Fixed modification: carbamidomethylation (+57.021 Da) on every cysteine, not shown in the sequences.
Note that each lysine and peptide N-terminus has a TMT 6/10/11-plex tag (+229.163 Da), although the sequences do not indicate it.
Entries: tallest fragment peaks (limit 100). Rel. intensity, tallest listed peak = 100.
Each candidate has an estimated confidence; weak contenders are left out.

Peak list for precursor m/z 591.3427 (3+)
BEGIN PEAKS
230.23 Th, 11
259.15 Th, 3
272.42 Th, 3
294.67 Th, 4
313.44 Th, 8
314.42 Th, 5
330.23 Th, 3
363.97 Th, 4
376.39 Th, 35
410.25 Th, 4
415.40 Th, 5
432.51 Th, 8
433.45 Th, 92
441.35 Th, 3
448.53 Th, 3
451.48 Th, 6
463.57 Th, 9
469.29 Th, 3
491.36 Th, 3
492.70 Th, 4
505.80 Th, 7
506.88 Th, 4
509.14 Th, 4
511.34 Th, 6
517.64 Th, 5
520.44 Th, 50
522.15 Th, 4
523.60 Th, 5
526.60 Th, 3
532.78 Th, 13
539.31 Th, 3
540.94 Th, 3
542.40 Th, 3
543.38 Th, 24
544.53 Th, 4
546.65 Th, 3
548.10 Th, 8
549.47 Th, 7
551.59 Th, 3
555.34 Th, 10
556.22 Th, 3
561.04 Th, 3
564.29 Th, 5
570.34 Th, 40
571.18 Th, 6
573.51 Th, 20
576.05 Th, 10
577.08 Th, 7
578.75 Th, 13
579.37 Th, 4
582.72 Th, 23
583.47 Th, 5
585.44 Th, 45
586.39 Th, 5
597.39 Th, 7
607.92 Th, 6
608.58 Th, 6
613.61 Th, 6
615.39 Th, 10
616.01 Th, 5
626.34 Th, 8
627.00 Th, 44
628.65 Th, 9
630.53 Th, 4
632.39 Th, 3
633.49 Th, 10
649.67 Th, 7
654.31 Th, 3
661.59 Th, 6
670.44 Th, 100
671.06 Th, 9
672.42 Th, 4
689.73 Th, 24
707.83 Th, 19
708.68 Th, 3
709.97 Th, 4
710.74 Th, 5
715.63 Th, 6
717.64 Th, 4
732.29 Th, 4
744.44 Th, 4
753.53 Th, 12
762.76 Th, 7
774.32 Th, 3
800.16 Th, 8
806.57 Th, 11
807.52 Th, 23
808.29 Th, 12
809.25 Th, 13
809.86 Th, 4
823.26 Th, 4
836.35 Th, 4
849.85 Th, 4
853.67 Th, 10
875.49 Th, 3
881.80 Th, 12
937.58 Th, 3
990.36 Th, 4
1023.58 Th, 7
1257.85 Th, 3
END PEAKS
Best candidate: DVVPLQEELSGK
Confidence in the match: very high
Other candidates: none found
Molecular formula: C73[13C]8H136N16[15N]2O25
Error: -4.0 ppm
Share of listed intensity explained: 45%
Bond coverage: 6 of 11
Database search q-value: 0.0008
Protein: FYVE and coiled-coil domain-containing protein 1 (Fyco1, Q8VDC1)
Location: 442-453
Observed mass: 1771.006 Da
Residues the ladder does not order: D1-V3, P4-L5, Q6-E8
Fragment ions:
y1	376.39
y2-H2O	415.40
y2	433.45
y3	520.44
b3	543.38
b3 M+1	544.53
b8++	570.34
precursor-H2O+++	585.44
y9++	615.39
b9++	627.00
y4	633.49
b10++	670.44
b5	753.53

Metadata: The sample was taken from Mus musculus. Whole hearts lysed in SDS buffer, reduced/alkylated, methanol/chloroform precipitated, Lys-C/trypsin digested, TMT 10-plex labelled, basic reversed-phase fractionated into 24 fractions, LC-MS/MS on Orbitrap Fusion. Sample conditions: strain: Diversity Outbred; material: heart; mixed in run: 10 mice of ages 6, 12 and 18 months, both sexes. The protein sample was treated with trypsin for digestion. These are CID spectra acquired on Orbitrap Fusion. Fragment tolerance: 0.5 m/z.